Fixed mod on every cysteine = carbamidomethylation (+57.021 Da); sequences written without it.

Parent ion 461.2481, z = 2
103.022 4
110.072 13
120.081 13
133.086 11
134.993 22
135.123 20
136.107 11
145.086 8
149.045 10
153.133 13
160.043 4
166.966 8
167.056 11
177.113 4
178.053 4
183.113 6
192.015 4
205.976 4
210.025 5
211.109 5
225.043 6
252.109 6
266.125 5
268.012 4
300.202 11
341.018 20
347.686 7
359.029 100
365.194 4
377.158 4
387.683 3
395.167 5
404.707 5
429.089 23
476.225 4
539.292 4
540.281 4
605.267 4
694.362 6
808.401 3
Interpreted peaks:
- y1 +K[+6.0201], 153.133
- y2 +F, 300.202
- y5 +HQE, 694.362
- y5²⁺, 347.686
- y6 +N, 808.401
- y6²⁺, 404.707
- b3 +LNH, 365.194
- y1-H2O, 135.123
- y1-NH3, 136.107
- y4-H2O, 539.292
- y4-NH3, 540.281
- b2-NH3, 211.109
- b4-NH3, 476.225
- b5-NH3, 605.267
- internal HQE-H2O, 377.158
- internal HQE, 395.167
- imm. H, 110.072
- imm. F, 120.081
Sequence: LNHQEFK[+6.0201] - very strong, 99%
Formula: C35[13C]6H62N12O12; Error: +0.5 ppm; Intensity explained: 34%; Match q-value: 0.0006; Source protein: Spectrin alpha chain, non-erythrocytic 1 (Sptan1, P16546); Protein positions: 2343-2349; Precursor neutral mass: 920.482 Da; Residues whose order the peaks leave open: Q4-E5

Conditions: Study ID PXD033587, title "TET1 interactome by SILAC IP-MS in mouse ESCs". Organism(s): Mus musculus. Experimental condition: material: embryonic stem cells; silac mix: Tet1 FLAG IP (light) vs empty vector IP (heavy). Enzyme used for proteolysis: trypsin. Spectra were recorded on LTQ Orbitrap Velos using HCD fragmentation.